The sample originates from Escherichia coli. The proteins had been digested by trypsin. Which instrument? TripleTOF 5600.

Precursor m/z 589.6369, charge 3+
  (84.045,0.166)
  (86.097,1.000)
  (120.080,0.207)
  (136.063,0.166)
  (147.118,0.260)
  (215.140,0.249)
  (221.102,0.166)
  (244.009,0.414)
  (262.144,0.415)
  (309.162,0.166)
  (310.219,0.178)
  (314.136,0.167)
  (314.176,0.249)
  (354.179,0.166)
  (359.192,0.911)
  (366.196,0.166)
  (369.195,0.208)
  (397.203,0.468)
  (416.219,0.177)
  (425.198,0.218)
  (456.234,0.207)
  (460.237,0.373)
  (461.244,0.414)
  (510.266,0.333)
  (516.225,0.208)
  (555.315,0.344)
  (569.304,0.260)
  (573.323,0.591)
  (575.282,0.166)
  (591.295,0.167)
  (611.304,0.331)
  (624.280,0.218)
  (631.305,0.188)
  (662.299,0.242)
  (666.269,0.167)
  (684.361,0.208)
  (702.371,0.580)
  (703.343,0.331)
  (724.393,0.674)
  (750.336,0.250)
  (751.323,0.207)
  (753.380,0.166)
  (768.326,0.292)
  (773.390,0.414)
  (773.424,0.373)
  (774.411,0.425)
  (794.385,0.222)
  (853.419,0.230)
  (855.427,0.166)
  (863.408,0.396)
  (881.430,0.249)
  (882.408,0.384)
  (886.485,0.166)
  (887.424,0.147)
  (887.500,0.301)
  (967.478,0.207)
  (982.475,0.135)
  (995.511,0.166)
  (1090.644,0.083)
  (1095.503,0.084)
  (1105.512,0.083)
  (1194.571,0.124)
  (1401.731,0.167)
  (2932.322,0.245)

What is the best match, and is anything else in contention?
FGGYAQSGLLAEITPDK, probability 0.99

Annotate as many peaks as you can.
84.05 -> E-H2O immonium, 86.10 -> L/I immonium, 120.08 -> F immonium, 262.14 -> y2, 314.14 -> internal TPD, 359.19 -> y3, 460.24 -> y4, 555.32 -> y5-H2O, 573.32 -> y5, 624.28 -> b6, 684.36 -> y6-H2O, 702.37 -> y6, 768.33 -> b8, 773.39 -> y7, 853.42 -> a9, 863.41 -> b9-H2O, 881.43 -> b9, 886.49 -> y8, 1194.57 -> b12

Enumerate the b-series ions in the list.
b6, b8, b9 and b12.

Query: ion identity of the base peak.
For m/z 86.097, the assignment is L/I immonium: the immonium ion of leucine or isoleucine.

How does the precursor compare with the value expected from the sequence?
The m/z should be 589.6368 in theory, so the error is +0.1 ppm.

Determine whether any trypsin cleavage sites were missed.
There are none.